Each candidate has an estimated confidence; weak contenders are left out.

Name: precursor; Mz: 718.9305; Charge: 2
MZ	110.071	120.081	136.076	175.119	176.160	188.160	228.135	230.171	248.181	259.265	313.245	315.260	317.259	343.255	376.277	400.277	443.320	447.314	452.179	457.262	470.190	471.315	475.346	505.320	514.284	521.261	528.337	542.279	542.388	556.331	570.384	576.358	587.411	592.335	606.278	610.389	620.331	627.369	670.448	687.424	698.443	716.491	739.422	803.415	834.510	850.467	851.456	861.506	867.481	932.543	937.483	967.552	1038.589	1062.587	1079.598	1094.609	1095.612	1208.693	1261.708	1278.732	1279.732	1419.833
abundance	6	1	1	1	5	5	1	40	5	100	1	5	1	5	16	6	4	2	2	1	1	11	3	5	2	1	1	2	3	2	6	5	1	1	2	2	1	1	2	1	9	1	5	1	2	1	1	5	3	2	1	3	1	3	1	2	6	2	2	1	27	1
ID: (tmt)-LGAVQYAEK(tmt) [99%]
Chemical formula: C60[13C]8H111N13[15N]2O18
Mass error: +1.7 ppm
Share of listed intensity explained: 40%
Backbone bonds with an ion: 8 of 8
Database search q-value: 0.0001
Observed mass: 1435.846 Da
Order taken from the database: none
Fragment ions: y1+ +K(tmt) 376.277, y2+ +E 505.320, y3+ +A 576.358, y4+ +Y 739.422, y5+ +Q 867.481, y8+ +GAV 1094.609, b1+ +(tmt)-L 343.255, b2+ +G 400.277, b3+ +A 471.315, b4+ +V 570.384, b5+ +Q 698.443, b6+ +Y 861.506, b7+ +A 932.543, a1+ 315.260, a3+ 443.320, a4+ 542.388, a5+ 670.448, GAV internal 228.135, imm. Y 136.076, whole tag 230.171

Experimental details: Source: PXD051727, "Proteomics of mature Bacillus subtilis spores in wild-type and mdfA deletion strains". The origin of the sample is Bacillus subtilis PY79. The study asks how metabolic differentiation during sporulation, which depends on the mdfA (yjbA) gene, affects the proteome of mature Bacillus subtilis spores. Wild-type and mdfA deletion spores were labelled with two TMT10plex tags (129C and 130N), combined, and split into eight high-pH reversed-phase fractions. Peptides were produced with trypsin as the protease. Instrument of acquisition: Orbitrap Fusion.